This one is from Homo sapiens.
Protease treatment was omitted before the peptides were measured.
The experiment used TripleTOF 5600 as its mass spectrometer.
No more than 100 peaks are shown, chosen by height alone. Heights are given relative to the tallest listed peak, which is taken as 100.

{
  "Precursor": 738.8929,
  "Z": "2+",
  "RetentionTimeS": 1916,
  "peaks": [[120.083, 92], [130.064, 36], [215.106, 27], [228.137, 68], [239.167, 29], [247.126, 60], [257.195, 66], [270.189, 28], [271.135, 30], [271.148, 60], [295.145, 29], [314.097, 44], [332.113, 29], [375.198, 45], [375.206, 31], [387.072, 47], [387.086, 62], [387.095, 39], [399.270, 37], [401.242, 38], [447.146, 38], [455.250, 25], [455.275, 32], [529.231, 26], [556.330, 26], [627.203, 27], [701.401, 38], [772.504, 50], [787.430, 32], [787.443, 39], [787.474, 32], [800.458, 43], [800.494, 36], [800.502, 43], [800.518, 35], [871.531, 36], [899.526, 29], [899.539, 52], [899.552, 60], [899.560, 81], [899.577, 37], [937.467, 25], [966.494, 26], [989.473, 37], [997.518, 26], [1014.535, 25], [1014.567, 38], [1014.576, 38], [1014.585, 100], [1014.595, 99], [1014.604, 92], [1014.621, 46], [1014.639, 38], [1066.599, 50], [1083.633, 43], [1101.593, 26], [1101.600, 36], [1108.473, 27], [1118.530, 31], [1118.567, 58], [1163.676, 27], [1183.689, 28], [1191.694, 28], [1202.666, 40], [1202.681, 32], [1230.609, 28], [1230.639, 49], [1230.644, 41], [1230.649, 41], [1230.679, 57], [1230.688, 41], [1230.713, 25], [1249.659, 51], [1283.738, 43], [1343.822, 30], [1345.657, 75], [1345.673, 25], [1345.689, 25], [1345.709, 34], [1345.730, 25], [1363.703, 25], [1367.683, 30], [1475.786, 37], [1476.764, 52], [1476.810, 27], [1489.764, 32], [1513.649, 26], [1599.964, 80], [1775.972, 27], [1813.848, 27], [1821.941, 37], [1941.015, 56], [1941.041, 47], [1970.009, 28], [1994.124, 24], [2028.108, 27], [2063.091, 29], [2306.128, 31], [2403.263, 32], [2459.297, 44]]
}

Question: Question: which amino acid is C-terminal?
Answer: Residue: leucine or isoleucine (L/I).

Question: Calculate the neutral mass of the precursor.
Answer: 1475.771 Da, found by subtracting 1.00728 from the m/z and multiplying the difference by 2.

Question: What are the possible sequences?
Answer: LNFIRGVVDSEDL
Probability: 0.99

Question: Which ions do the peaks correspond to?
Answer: 247.126 [y2+ +DL]; 989.473 [y9+]; 1249.659 [y11+ +FI]; 1363.703 [y12+ +N]; 228.137 [b2+ +LN]; 375.206 [b3+ +F]; 701.401 [b6+ +IRG]; 800.494 [b7+ +V]; 899.552 [b8+ +V]; 1014.576 [b9+ +D]; 1101.600 [b10+ +S]; 1230.649 [b11+ +E]; 1345.673 [b12+ +D]; 997.518 [b9-NH3+]; 1083.633 [b10-H2O+]; 1202.666 [a11+]; 1476.764 [parent+]; 120.083 [imm F]

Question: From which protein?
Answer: Putative heat shock protein HSP 90-alpha A4 (HSP90AA4P, Q58FG1), residues 186 to 198 (not unique: other genes encoding it, 2).

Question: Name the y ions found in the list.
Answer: y2, y9, y11 and y12.

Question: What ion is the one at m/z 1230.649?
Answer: m/z 1230.649 is labelled b11+, which refers to the first 11 residues (LNFIRGVVDSE), charge 1+.